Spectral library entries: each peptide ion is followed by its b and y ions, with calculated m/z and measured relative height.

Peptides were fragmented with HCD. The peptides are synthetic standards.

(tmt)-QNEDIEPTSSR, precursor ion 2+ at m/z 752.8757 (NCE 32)
175.119 26 y1+
262.151 5 y2+
349.183 6 y3+
358.229 32 b1+
450.231 3 y4+
472.272 6 b2+
547.283 90 y5+
601.314 15 b3+
676.326 9 y6+
716.341 88 b4+
789.410 73 y7+
829.425 23 b5+
904.437 12 y8+
958.468 100 b6+
1033.480 7 y9+
1147.523 26 y10+
1156.568 7 b8+
1243.600 2 b9+

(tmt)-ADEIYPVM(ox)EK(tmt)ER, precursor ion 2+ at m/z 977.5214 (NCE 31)
175.119 20 y1+
301.207 20 b1+
416.234 100 b2+
545.277 80 b3+
658.361 80 b4+
661.419 20 y3+
769.908 20 y10++
821.424 100 b5+
937.497 40 y5+
1133.619 60 y7+
1296.682 40 y8+

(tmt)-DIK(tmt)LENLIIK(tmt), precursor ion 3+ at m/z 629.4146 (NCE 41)
345.197 39 b1+
376.276 57 y1+
408.273 18 b3++
458.281 13 b2+
464.815 12 b4++
489.360 57 y2+
529.337 40 b5++
586.358 100 b6++
602.444 30 y3+
642.900 54 b7++
699.442 21 b8++
714.981 4 y8++
715.528 12 y4+
755.984 4 b9++
771.523 16 y9++
815.539 4 b3+
829.571 17 y5+
928.623 3 b4+
958.613 10 y6+
1057.666 4 b5+
1071.698 8 y7+
1171.709 10 b6+
1284.793 6 b7+
1397.877 3 b8+

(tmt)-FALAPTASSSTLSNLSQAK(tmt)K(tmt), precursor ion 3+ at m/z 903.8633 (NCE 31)
367.270 3 y2++
376.276 12 y1+
377.239 12 b1+
402.789 3 y3++
448.276 18 b2+
466.818 3 y4++
510.334 8 y5++
561.360 30 b3+
566.876 4 y6++
632.397 63 b4+
667.414 8 y8++
723.956 4 y9++
733.534 6 y2+
774.480 4 y10++
804.571 9 y3+
817.996 3 y11++
830.497 5 b6+
861.512 8 y12++
901.534 8 b7+
932.629 7 y4+
940.546 6 y14++
988.567 5 b8+
991.070 4 y15++
1019.661 24 y5+
1039.597 100 y16++
1075.115 32 y17++
1075.599 28 b9+
1131.657 18 y18++
1132.745 5 y6+
1162.631 4 b10+
1167.176 16 y19++
1167.657 22 b19++
1246.788 8 y7+
1263.678 3 b11+
1333.820 14 y8+
1376.762 3 b12+
1446.904 3 y9+
1463.794 2 b13+
1547.952 1 y10+
1577.837 2 b14+
1690.921 2 b15+

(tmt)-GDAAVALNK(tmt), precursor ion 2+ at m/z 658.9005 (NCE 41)
287.192 5 b1+
376.276 45 y1+
402.219 70 b2+
473.256 40 b3+
490.319 46 y2+
544.293 100 b4+
603.403 37 y3+
643.361 86 b5+
674.440 47 y4+
714.398 79 b6+
773.508 15 y5+
827.482 31 b7+
844.545 6 y6+
915.582 19 y7+
941.525 15 b8+

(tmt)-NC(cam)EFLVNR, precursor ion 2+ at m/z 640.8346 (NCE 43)
175.119 86 y1+
289.162 17 y2+
344.213 33 b1+
388.230 13 y3+
501.314 11 y4+
504.244 36 b2+
633.286 100 b3+
648.383 23 y5+
777.425 5 y6+
780.355 72 b4+
893.439 26 b5+
937.456 7 y7+
992.507 3 b6+

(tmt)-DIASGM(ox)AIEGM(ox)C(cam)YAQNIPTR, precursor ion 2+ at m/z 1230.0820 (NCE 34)
175.119 16 y1+
276.167 3 y2+
345.197 100 b1+
373.219 83 y3+
458.281 63 b2+
486.303 13 y4+
529.318 66 b3+
600.346 13 y5+
616.350 35 b4+
673.372 25 b5+
728.405 16 y6+
799.442 17 y7+
820.407 14 b6+
891.444 14 b7+
962.505 12 y8+
1004.528 15 b8+
1122.536 13 y9+
1133.571 13 b9+
1190.592 19 b10+
1326.593 10 y11+
1455.635 6 y12+
1568.720 4 y13+
1639.757 3 y14+

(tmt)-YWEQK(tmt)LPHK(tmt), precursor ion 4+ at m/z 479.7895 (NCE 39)
257.171 30 y2++
305.697 21 y3++
376.276 61 y1+
393.234 17 b1+
508.641 3 y8+++
513.335 42 y2+
540.868 4 y5++
579.313 27 b2+
597.340 100 b5++
604.898 2 y6++
610.387 58 y3+
653.882 24 b6++
669.419 1 y7++
708.355 26 b3+
723.471 2 y4+
836.414 5 b4+

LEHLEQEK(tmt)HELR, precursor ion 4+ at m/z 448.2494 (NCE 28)
175.119 7 y1+
243.134 10 b2+
277.656 7 y4++
288.203 8 y2+
304.526 5 y5+++
380.193 9 b3+
390.226 3 y7+++
417.246 6 y3+
433.240 8 y8+++
456.285 6 y5++
458.584 1 b9+++
470.935 27 y9+++
493.277 1 b4+
516.621 100 y10+++
520.806 4 y6++
554.305 15 y4+
559.635 19 y11+++
584.835 8 y7++
618.843 3 b8++
622.320 2 b5+
649.357 16 y8++
705.899 13 y9++

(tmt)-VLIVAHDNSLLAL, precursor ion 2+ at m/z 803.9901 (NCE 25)
203.139 1 y2+
329.239 3 b1+
431.789 2 b6++
442.323 1 b2+
489.303 3 b7++
546.324 12 b8++
555.407 3 b3+
589.840 30 b9++
646.382 50 b10++
654.475 4 b4+
702.924 100 b11++
725.512 4 b5+
738.443 86 b12++
862.571 2 b6+
882.468 1 y8+
953.505 2 y9+
977.598 2 b7+
1091.641 1 b8+
1178.673 1 b9+

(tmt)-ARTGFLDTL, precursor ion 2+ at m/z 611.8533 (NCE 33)
132.102 2 y1+
233.150 8 y2+
301.207 1 b1+
381.727 2 b5++
438.269 5 b6++
495.782 100 b7++
546.306 16 b8++
875.530 2 b6+
990.557 3 b7+